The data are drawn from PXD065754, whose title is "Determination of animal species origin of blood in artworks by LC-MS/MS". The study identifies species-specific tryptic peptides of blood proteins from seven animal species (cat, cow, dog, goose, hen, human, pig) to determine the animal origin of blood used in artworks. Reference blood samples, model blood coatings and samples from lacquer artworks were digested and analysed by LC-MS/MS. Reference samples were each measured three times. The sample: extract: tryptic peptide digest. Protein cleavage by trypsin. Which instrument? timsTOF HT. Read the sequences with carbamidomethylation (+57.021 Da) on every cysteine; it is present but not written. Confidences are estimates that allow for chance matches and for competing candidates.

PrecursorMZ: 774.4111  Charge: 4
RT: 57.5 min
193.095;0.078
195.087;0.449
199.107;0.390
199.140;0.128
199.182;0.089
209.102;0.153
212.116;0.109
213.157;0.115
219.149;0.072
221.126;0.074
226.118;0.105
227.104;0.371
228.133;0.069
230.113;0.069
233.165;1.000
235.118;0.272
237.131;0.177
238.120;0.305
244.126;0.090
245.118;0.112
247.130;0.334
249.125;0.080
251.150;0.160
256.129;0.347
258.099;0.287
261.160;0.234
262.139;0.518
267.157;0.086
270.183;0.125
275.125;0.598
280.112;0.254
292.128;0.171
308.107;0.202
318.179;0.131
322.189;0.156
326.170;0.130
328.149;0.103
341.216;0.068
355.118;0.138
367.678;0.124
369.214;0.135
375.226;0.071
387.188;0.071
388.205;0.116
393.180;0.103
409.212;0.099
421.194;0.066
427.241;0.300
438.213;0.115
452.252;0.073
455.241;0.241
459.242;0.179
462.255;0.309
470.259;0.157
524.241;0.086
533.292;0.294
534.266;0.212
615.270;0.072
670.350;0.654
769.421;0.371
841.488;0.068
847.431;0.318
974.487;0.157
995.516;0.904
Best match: FLGHCFLVVVAIHHPSALTPEVHASLDK
Match confidence: 0.90
Also possible: none
Chemical formula: C143H220N38O37S; Monoisotopic mass: 3093.6222 Da; Error: -2.2 ppm; Neutral mass: 3093.615 Da; Order not fixed by the main ion series: F1-L2, F6-L7, V9-T19, P20-E21, D27-K28
Marked peaks:
262.139 y2
375.226 y3
462.255 y4
533.292 y5
670.350 y6
769.421 y7
995.516 y9
261.160 b2
318.179 b3
455.241 b4
615.270 b5
438.213 b7++
974.487 b8
244.126 y2-H2O
233.165 a2
427.241 a4
238.120 PSA-H2O internal
256.129 PSA internal
270.183 VVA internal
322.189 AIH internal
326.170 PEV internal
328.149 TPE internal
355.118 GHC internal
369.214 PSAL internal
387.188 ASLD internal
459.242 AIHH internal
470.259 PSALT internal
534.266 PEVHA internal